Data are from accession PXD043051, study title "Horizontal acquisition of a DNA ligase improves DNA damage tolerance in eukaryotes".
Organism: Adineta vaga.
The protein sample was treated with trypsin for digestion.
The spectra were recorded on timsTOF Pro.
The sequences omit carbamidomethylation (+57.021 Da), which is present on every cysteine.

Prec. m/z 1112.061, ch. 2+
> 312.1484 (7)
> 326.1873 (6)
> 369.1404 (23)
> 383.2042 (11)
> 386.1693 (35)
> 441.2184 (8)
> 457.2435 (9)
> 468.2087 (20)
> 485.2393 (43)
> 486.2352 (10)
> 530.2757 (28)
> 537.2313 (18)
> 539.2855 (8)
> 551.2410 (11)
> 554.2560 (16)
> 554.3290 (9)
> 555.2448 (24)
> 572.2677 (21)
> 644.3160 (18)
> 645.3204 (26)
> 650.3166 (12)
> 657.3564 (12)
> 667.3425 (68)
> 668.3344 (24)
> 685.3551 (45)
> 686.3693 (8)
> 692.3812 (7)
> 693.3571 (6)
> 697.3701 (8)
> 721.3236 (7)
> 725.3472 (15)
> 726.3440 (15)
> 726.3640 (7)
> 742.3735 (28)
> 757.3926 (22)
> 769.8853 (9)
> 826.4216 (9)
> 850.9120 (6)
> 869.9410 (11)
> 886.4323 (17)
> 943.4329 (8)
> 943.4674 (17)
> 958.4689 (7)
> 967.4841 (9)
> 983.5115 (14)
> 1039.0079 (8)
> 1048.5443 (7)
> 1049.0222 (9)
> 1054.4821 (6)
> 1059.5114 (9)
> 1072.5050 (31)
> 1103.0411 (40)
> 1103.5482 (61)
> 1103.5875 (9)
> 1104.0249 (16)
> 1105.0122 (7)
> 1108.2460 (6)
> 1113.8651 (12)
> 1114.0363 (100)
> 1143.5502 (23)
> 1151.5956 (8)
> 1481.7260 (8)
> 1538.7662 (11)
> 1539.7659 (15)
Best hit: QEQVSLGPQIAEGELNFGVAH
Match probability: 0.99
Other possibilities: n/a
Elemental formula: C97H151N27O33
Monoisotopic mass: 2222.0968 Da
Cleavages seen: 16 of 20
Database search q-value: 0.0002
Identified fragments:
> 312.1484 (7) unknown
> 326.1873 (6) y3
> 369.1404 (23) b3-NH3
> 383.2042 (11) y4
> 386.1693 (35) b3
> 441.2184 (8) unknown
> 457.2435 (9) a4
> 468.2087 (20) b4-NH3
> 485.2393 (43) b4
> 486.2352 (10) unknown
> 530.2757 (28) y5
> 537.2313 (18) unknown
> 539.2855 (8) internal PQIAE
> 551.2410 (11) unknown
> 554.2560 (16) b5-H2O
> 554.3290 (9) unknown
> 555.2448 (24) b5-NH3
> 572.2677 (21) b5
> 644.3160 (18) y6
> 645.3204 (26) unknown
> 650.3166 (12) unknown
> 657.3564 (12) a6
> 667.3425 (68) b6-H2O
> 668.3344 (24) b6-NH3
> 685.3551 (45) b6
> 686.3693 (8) unknown
> 692.3812 (7) unknown
> 693.3571 (6) unknown
> 697.3701 (8) unknown
> 721.3236 (7) unknown
> 725.3472 (15) b7-NH3
> 726.3440 (15) unknown
> 726.3640 (7) unknown
> 742.3735 (28) b7
> 757.3926 (22) y7
> 769.8853 (9) y15^2
> 826.4216 (9) y16^2
> 850.9120 (6) unknown
> 869.9410 (11) y17^2
> 886.4323 (17) y8
> 943.4329 (8) unknown
> 943.4674 (17) y9
> 958.4689 (7) unknown
> 967.4841 (9) b9
> 983.5115 (14) y19^2
> 1039.0079 (8) y20-H2O^2
> 1048.5443 (7) unknown
> 1049.0222 (9) unknown
> 1054.4821 (6) y10-H2O
> 1059.5114 (9) unknown
> 1072.5050 (31) y10
> 1103.0411 (40) prec-H2O^2
> 1103.5482 (61) prec-NH3^2
> 1103.5875 (9) unknown
> 1104.0249 (16) unknown
> 1105.0122 (7) unknown
> 1108.2460 (6) unknown
> 1113.8651 (12) unknown
> 1114.0363 (100) unknown
> 1143.5502 (23) y11
> 1151.5956 (8) b11
> 1481.7260 (8) y14
> 1538.7662 (11) y15
> 1539.7659 (15) y15 M+1